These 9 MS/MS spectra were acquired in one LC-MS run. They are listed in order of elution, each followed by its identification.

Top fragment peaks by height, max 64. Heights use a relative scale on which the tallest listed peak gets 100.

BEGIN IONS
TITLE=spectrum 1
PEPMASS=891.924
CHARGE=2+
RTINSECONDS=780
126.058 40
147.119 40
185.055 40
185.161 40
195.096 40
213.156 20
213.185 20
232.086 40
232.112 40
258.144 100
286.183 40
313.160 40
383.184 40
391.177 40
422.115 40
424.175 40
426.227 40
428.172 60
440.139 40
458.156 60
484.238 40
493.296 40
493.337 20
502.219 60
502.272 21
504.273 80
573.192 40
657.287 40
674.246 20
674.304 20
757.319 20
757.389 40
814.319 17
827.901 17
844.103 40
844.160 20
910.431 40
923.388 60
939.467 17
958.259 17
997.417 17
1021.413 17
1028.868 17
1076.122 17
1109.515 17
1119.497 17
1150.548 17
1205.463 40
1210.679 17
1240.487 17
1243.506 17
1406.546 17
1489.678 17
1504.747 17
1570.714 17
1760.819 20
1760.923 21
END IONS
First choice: IVSGSVDQSDGSFLDEK
Confidence in the match: good, 90%
Monoisotopic mass: 1781.8319 Da; Taxon: Corchorus olitorius; Neutral mass: 1781.833 Da; Residues the ladder does not order: I1-V2, S3-V6, D7-Q8, D10-F13, D15-K17
Peak annotations: 391.177 -> y3; 504.273 -> y4; 910.431 -> y8; 997.417 -> y9; 1240.487 -> y11; 1570.714 -> y15; 213.156 -> b2; 258.144 -> y2-H2O; 426.227 -> b5-H2O; 1489.678 -> b15-H2O; 185.161 -> a2; 232.086 -> internal-SGS

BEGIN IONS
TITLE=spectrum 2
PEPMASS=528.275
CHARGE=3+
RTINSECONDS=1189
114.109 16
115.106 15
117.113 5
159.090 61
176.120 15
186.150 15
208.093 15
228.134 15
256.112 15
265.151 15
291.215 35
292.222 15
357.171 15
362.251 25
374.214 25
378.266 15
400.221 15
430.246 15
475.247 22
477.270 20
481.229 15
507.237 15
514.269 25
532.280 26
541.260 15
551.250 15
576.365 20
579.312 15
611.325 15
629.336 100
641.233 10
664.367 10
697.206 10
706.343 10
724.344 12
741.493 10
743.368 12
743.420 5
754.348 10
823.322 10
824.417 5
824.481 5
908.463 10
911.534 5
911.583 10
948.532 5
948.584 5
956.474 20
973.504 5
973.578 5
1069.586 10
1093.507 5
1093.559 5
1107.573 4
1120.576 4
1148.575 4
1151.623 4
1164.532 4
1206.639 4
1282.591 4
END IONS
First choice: GGVWNLNVNPGTAGAR
Confidence in the match: good, 90%
Monoisotopic mass: 1581.8012 Da; Taxon: Corchorus olitorius; Neutral mass: 1581.803 Da; Residues the ladder does not order: G1-N5, N7-V8, A13-R16
Peak annotations: 374.214 -> y4; 475.247 -> y5; 532.280 -> y6; 629.336 -> y7; 743.368 -> y8; 956.474 -> y10; 1069.586 -> y11; 514.269 -> y6-H2O; 611.325 -> y7-H2O; 824.417 -> y9-H2O; 724.344 -> b7-NH3; 159.090 -> immonium W

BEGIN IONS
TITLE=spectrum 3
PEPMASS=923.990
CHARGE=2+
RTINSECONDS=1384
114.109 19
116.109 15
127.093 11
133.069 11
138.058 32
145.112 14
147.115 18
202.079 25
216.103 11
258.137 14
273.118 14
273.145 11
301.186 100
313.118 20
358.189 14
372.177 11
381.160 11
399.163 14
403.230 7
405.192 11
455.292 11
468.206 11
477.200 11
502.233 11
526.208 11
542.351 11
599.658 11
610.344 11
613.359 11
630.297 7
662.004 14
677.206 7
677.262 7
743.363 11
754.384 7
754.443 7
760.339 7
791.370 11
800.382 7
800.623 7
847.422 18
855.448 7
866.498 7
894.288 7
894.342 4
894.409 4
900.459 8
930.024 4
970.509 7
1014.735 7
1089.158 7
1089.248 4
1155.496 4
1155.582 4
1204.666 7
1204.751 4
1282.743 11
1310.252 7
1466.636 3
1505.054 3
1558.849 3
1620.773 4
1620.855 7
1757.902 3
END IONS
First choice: SNAGSISGINYGLAAGLPGK
Confidence in the match: good, 90%
Monoisotopic mass: 1845.9585 Da; Taxon: Corchorus olitorius; Neutral mass: 1845.965 Da; Residues the ladder does not order: S1-N2, G4-L13, A15-L17, P18-G19
Peak annotations: 147.115 -> y1; 301.186 -> y3; 542.351 -> y6; 613.359 -> y7; 202.079 -> b2; 273.118 -> b3; 313.118 -> b4-NH3; 399.163 -> b5-H2O

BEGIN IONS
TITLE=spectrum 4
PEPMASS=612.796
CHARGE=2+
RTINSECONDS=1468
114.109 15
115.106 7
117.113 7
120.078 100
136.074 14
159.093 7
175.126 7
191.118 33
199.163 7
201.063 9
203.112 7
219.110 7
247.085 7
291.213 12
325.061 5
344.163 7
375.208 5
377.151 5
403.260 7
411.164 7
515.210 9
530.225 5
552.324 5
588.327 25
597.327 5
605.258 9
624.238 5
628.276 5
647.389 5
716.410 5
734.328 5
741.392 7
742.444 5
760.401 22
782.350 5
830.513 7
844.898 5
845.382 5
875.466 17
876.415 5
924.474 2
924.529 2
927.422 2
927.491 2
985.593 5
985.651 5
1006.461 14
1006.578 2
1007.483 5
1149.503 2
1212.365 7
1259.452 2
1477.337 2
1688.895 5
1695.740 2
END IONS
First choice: AFMDATGGLWR
Confidence in the match: firm, 99%
Monoisotopic mass: 1223.5757 Da; Taxon: Corchorus olitorius; Neutral mass: 1223.577 Da; Residues the ladder does not order: A1-F2, A5-T6, G7-W10
Peak annotations: 175.126 -> y1; 588.327 -> y5; 760.401 -> y7; 875.466 -> y8; 1006.461 -> y9; 219.110 -> b2; 344.163 -> y2-NH3; 191.118 -> a2; 120.078 -> immonium F; 159.093 -> immonium W

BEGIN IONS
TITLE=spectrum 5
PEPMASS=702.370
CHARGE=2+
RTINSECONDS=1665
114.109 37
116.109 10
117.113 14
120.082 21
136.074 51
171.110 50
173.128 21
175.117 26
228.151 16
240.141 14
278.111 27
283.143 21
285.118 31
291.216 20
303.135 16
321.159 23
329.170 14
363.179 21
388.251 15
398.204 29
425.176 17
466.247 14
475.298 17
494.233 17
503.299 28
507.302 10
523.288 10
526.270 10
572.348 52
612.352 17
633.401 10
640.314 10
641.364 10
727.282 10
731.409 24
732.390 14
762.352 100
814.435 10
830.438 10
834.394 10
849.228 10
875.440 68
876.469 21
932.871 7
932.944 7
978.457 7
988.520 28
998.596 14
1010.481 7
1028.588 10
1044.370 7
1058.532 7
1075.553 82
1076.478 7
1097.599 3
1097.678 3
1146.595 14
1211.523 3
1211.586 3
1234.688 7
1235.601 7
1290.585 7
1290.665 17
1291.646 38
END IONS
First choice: IGSASIIGGYFYR
Confidence in the match: firm, 99%
Monoisotopic mass: 1402.7245 Da; Neutral mass: 1402.725 Da; Residues the ladder does not order: G8-Y12
Peak annotations: 175.117 -> y1; 762.352 -> y6; 875.440 -> y7; 988.520 -> y8; 1075.553 -> y9; 1146.595 -> y10; 1290.665 -> y12; 171.110 -> b2; 329.170 -> b4; 321.159 -> y2-NH3; 1058.532 -> y9-NH3; 240.141 -> b3-H2O; 398.204 -> b5-H2O; 1211.586 -> b12-H2O; 278.111 -> internal-GGY; 425.176 -> internal-GGYF; 120.082 -> immonium F; 136.074 -> immonium Y

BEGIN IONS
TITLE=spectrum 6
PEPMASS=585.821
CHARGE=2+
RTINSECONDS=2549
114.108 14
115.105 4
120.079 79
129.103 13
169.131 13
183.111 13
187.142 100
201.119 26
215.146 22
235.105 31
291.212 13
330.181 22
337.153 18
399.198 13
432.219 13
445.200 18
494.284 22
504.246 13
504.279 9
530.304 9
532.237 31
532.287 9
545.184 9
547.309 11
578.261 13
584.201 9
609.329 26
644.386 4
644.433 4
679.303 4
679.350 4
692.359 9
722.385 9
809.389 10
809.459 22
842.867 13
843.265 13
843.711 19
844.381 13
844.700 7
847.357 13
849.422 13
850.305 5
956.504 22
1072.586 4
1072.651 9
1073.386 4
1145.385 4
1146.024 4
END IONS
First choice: TLFSLDSFIK
Confidence in the match: firm, 99%
Monoisotopic mass: 1169.6332 Da; Taxon: Corchorus olitorius; Neutral mass: 1169.627 Da; Residues the ladder does not order: T1-L2, S7-K10
Peak annotations: 494.284 -> y4; 609.329 -> y5; 722.385 -> y6; 809.459 -> y7; 956.504 -> y8; 215.146 -> b2; 129.103 -> y1-H2O; 187.142 -> a2; 120.079 -> immonium F

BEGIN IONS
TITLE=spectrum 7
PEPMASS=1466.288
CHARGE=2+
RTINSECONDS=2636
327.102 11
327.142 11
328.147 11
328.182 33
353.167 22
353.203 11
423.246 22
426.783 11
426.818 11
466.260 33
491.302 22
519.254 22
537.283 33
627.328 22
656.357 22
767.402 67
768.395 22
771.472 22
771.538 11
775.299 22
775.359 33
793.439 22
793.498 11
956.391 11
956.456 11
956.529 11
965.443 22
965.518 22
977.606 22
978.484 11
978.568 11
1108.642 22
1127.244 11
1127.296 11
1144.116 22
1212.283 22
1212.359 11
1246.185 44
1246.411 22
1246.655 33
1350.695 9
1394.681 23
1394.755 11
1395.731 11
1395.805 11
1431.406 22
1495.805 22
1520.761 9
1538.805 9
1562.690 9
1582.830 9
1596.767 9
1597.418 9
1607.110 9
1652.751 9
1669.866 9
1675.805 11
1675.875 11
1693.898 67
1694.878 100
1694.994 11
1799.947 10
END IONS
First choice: IVDIPPSALAFNPTTGAGTIIDSGTVFTR
Confidence in the match: good, 90%
Monoisotopic mass: 2930.5389 Da; Taxon: Corchorus olitorius; Neutral mass: 2930.561 Da; Residues the ladder does not order: I1-D3, P5-A8, L9-A10, F11-N12, G16-T19, I20-D22, S23-V26, F27-R29
Peak annotations: 423.246 -> y3; 767.402 -> y7; 1108.642 -> y10; 1394.755 -> y14; 1495.805 -> y15; 1596.767 -> y16; 1693.898 -> y17; 1246.185 -> y25 2+; 328.182 -> b3; 793.439 -> b8; 977.606 -> b10; 978.484 -> y9-NH3; 1675.875 -> y17-H2O; 1520.761 -> b15-NH3; 768.395 -> y7 M+1; 1694.878 -> y17 M+1

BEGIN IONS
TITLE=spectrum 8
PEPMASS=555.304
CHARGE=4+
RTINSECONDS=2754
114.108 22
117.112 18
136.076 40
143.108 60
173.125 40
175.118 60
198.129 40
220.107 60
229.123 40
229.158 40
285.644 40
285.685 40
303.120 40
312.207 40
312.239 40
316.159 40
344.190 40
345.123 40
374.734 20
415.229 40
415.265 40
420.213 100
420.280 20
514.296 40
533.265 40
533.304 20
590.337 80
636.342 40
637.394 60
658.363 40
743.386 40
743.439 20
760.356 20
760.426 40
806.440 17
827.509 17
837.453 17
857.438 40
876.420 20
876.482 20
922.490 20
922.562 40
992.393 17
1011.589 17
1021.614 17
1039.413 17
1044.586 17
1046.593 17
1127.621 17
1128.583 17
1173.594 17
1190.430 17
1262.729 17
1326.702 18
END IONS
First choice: AAVTPAFVAQFAGLNGLGLSSAR
Confidence in the match: good, 90%
Monoisotopic mass: 2217.1906 Da; Taxon: Corchorus olitorius; Neutral mass: 2217.187 Da; Residues the ladder does not order: A1-F7, V8-Q10, F11-A12, G13-N15, G16-L17, S20-A22
Peak annotations: 175.118 -> y1; 420.213 -> y4; 533.304 -> y5; 590.337 -> y6; 760.426 -> y8; 1044.586 -> y11; 1262.729 -> y13; 658.363 -> b7; 229.123 -> y2-NH3; 316.159 -> y3-NH3; 743.386 -> y8-NH3; 857.438 -> y9-NH3; 514.296 -> y11-NH3 2+; 1326.702 -> b14-H2O; 415.229 -> internal-PAFV

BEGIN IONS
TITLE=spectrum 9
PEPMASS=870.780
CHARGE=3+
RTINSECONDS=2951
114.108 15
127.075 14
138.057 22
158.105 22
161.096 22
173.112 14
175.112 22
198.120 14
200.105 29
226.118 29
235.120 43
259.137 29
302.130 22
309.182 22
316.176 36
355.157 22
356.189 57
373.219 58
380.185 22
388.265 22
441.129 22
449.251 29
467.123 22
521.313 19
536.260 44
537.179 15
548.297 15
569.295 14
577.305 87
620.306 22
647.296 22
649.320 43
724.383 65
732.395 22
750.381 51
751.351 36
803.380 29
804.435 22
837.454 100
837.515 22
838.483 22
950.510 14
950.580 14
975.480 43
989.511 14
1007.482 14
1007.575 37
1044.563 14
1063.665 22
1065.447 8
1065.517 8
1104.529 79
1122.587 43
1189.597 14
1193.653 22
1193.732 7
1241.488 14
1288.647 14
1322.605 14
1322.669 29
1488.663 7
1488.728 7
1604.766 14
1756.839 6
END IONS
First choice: SDVPHITPQELAEADGILFGFPTR
Confidence in the match: firm, 99%
Monoisotopic mass: 2609.3126 Da; Taxon: Corchorus olitorius; Neutral mass: 2609.318 Da; Residues the ladder does not order: S1-V3, P4-H5, P8-Q9, L11-A12, G20-F21, P22-T23
Peak annotations: 175.112 -> y1; 373.219 -> y3; 577.305 -> y5; 724.383 -> y6; 837.454 -> y7; 950.580 -> y8; 1007.575 -> y9; 1122.587 -> y10; 1193.653 -> y11; 1322.669 -> y12; 302.130 -> b3; 536.260 -> b5; 649.320 -> b6; 750.381 -> b7; 975.480 -> b9; 1104.529 -> b10; 1288.647 -> b12; 1488.728 -> b14; 259.137 -> y2-NH3; 356.189 -> y3-NH3; 316.176 -> b6-H2O 2+; 732.395 -> b7-H2O; 1756.839 -> b17-NH3; 198.120 -> internal-PQ-CO; 226.118 -> internal-PQ; 235.120 -> internal-PH; 355.157 -> internal-PQE; 449.251 -> internal-PHIT

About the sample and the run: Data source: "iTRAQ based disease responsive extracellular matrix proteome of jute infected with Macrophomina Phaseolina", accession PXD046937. The specimen is from Corchorus olitorius. The study asks how the extracellular matrix (cell wall) proteome of jute seedlings changes over time after infection with the stem rot fungus Macrophomina phaseolina. An uninfected control and samples taken at 24, 48 and 96 hours post infection were labelled with iTRAQ 4-plex, pooled, split by SCX into eight fractions and analysed by LC-MS/MS, with four biological replicates described. Sample conditions: run type: fraction series; material: seedling extracellular matrix; extract: CaCl2-extracted cell wall proteins; itraq mix: uninfected control (114), Macrophomina phaseolina infected 24 h (115), 48 h (116), 96 h (117); fraction: SCX fraction 8. Digest: trypsin. Note that the instrument was TripleTOF 6600.